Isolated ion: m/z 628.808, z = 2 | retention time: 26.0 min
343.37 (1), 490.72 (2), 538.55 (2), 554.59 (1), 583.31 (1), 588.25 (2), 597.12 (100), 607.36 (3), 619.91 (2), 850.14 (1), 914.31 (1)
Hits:
1) (+229.16)-LGM(+15.99)GFGNC(+57.02)R - 0.60
Measured neutral mass: 1255.601 Da
Explained peaks: precursor-18^2 619.91

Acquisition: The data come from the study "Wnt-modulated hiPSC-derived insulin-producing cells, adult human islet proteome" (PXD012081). Taxon: Homo sapiens. Sample conditions: run type: fraction series; material: hiPSC-derived pancreatic endocrine cells and adult pancreatic islets (mixed in TMT pool); extract: basic pH reversed-phase peptide fraction. Proteolysis was carried out with trypsin. Precursors were fragmented using CID; instrument: Orbitrap Fusion. Expect fragment mass errors of up to 0.5 m/z.